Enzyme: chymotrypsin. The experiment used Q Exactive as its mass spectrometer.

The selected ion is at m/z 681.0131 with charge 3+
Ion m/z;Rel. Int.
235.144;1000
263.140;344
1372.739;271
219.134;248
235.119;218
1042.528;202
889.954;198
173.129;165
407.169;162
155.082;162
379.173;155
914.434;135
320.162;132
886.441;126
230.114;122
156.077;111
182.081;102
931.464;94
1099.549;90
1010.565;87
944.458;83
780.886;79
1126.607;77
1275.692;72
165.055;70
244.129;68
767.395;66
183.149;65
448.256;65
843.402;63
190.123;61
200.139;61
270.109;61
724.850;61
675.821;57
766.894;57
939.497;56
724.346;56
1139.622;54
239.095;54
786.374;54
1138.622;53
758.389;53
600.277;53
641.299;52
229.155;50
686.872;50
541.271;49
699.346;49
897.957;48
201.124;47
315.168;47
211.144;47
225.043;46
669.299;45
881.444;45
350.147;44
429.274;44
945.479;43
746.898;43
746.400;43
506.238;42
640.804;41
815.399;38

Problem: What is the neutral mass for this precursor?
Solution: In daltons, 2040.017, from (m/z − 1.00728) × 3.

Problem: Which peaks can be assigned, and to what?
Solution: int(GP) 155.082, int(PI-CO) 183.149, y2-H2O 201.124, int(PI) 211.144, y2 219.134, int(HP) 235.119, a2 235.144, b2 263.140, int(GPD) 270.109, b3 320.162, int(PDH) 350.147, int(GPDH) 407.169, y4 429.274, b6 669.299, y12^2 686.872, y13-H2O^2 746.400, y13-NH3^2 746.898, y16-NH3^2 881.444, y16^2 889.954, y17^2 939.497, y9 1010.565, y10 1138.622, y10 13C 1139.622, y11 1275.692, y12 1372.739

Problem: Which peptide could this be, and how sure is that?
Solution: YVGPDHPHQAQRPEPISL [near certain]

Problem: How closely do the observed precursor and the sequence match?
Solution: theoretical_mz=681.0132; error=-0.1 ppm.